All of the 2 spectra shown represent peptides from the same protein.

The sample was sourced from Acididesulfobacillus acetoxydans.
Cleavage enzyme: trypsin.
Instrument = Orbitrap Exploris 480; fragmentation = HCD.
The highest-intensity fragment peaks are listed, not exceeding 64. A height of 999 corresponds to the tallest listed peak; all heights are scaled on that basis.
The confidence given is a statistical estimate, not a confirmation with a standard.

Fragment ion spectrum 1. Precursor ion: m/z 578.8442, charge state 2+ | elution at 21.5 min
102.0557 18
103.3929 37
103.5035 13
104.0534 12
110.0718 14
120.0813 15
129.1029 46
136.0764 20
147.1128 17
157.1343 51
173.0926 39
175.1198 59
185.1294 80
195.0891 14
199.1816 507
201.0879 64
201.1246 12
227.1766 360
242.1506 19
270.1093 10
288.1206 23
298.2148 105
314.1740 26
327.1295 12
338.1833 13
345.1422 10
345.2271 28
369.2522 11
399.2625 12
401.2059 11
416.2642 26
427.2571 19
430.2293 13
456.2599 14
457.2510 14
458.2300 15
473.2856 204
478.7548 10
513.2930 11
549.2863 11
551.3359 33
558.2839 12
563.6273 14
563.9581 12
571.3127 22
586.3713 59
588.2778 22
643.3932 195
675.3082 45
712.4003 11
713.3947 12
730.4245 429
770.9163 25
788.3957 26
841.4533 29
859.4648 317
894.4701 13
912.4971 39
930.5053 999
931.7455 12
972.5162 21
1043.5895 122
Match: ILAESGIGAGLR
Confidence: 99%
Other possibilities: n/a
Peak assignments: 102.0557: imm. E, 157.1343: int LA-CO, 173.0926: int AE-CO, 175.1198: y1, 185.1294: int LA, 199.1816: a2, 201.0879: int AE, 227.1766: b2, 242.1506: int IGA, 270.1093: int AES-H2O, 288.1206: int AES, 298.2148: b3, 314.1740: int LAE, 345.1422: int AESG, 345.2271: y3, 399.2625: a4, 401.2059: int LAES, 416.2642: y4, 427.2571: b4, 456.2599: y5-NH3, 473.2856: y5, 513.2930: y11-H2O²⁺, 571.3127: b6, 586.3713: y6, 643.3932: y7, 713.3947: y8-NH3, 730.4245: y8, 841.4533: y9-H2O, 859.4648: y9, 912.4971: y10-H2O, 930.5053: y10, 1043.5895: y11

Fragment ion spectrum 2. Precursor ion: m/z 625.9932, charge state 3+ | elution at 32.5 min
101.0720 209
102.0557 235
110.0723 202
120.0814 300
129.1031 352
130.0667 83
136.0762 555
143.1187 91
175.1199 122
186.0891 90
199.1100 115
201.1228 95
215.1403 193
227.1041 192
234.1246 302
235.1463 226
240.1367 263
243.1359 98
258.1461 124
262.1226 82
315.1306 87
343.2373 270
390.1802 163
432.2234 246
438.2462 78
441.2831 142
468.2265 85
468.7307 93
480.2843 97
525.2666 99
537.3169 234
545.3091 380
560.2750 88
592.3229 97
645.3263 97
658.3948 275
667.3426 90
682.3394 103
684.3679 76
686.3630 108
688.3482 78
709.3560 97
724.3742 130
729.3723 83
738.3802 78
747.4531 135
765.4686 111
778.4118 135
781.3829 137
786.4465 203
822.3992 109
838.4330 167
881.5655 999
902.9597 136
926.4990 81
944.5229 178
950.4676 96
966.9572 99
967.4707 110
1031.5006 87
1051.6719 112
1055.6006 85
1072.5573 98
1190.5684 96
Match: NFQATLEQGTQILQER
Confidence: 99%
Other possibilities: n/a
Peak assignments: 101.0720: imm. Q, 102.0557: imm. E, 120.0814: imm. F, 175.1199: y1, 234.1246: a2, 262.1226: b2, 315.1306: int EQG, 390.1802: b3, 432.2234: y3, 545.3091: y4, 658.3948: y5, 786.4465: y6, 926.4990: y8-H2O, 944.5229: y8

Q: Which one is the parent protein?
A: Alanine--tRNA ligase (alaS, A0A8S0WYL7).

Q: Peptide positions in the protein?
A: NFQATLEQGTQILQER (355-370), ILAESGIGAGLR (681-692).

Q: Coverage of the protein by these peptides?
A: Coverage 3% (28/875 residues).